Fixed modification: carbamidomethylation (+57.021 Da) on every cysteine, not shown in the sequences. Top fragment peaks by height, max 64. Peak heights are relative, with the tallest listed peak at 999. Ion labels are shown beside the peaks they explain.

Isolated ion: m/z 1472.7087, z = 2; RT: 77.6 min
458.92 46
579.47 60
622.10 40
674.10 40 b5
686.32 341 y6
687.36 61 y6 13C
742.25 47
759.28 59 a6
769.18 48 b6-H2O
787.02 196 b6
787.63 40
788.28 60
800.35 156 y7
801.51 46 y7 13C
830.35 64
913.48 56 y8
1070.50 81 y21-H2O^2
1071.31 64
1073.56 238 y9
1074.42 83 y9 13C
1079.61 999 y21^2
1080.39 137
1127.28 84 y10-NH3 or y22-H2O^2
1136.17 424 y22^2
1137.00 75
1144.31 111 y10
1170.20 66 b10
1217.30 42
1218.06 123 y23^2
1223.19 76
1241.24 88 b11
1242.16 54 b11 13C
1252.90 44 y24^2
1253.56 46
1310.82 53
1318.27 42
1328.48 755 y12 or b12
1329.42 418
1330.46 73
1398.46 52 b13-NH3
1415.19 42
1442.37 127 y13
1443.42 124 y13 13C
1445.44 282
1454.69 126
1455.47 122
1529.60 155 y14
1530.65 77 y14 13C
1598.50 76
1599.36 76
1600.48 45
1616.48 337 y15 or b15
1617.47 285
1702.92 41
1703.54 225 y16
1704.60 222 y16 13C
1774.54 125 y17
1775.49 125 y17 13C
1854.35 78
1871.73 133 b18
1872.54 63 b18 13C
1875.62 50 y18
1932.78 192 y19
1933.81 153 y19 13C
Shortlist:
  YFEAYLPQGTASSSNPSACLNPTVLEK [very high, 99%]
Molecular formula: C130H198N32O44S; Theoretical neutral mass: 2943.3960 Da; Mass error: +2.3 ppm; Intensity explained: 71%; Cleavages seen: 15 of 26; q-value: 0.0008; Neutral mass: 2943.403 Da

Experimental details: The biological material was derived from Mus musculus. The sample: strain: TtT/GF; material: cultured cells; silac mix: vehicle (light) and SB431542 TGFβ receptor I inhibitor (heavy); fraction: fraction 4. Proteins were cut into peptides with trypsin. Acquisition was done on LTQ Orbitrap. Fragment masses are of low resolution, good to about 0.5 m/z.